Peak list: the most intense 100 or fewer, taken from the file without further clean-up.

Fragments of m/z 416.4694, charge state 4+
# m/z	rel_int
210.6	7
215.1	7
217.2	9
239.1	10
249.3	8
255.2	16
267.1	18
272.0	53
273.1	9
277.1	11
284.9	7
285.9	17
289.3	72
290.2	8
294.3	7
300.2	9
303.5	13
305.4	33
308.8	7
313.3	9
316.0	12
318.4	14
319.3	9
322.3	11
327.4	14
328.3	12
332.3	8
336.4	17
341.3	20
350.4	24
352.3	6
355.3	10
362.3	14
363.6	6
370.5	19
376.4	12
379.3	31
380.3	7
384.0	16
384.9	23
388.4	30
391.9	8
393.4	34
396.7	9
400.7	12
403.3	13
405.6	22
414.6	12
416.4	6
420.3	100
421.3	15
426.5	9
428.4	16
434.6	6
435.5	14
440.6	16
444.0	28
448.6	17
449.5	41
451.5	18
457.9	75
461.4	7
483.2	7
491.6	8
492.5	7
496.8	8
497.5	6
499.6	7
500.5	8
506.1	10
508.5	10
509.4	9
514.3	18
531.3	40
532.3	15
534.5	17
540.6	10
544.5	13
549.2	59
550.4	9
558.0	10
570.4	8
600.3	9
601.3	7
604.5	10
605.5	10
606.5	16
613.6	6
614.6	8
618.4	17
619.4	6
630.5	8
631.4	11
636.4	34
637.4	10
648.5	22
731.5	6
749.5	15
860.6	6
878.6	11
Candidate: NTK[TMTpro]HEISEMNR 99%
Modifications: a TMTpro tag on K3; Elemental formula: C62[13C]7H116N20[15N]2O23S; Theoretical neutral mass: 1661.8480 Da; Matched intensity: 35%; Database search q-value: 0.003; Protein: Keratin, type II cytoskeletal 5 (KRT5, P13647); Taxon: Homo sapiens; Measured neutral mass: 1661.848 Da; Order not fixed by the main ion series: N1-K3, N10-R11
Peak labels: 420.3 (y(3)) | 457.9 (b(5)²⁺) | 289.3 (y(2)) | 549.2 (y(4)) | 531.3 (y(4)-H2O) | 393.4 (b(4)²⁺) | 636.4 (y(5)) | 648.5 (b(3)) | 514.3 (b(6)²⁺) | 421.3 (y(3) iso1) | 749.5 (y(6)) | 403.3 (y(3)-NH3) | 631.4 (b(3)-NH3) | 878.6 (y(7)) | 558.0 (b(7)²⁺) | 508.5 (y(8)²⁺) | 637.4 (y(5) iso1) | 550.4 (y(4) iso1) | 630.5 (b(3)-H2O)

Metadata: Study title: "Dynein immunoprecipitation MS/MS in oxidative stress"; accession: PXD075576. Source organism: Homo sapiens. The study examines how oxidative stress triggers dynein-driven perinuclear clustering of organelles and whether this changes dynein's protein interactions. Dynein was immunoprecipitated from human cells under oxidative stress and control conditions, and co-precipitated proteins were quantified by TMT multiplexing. The protease here was trypsin. Spectra were acquired by HCD fragmentation; the instrument was Orbitrap Eclipse. The fragment scans are low resolution (about ±0.5 m/z).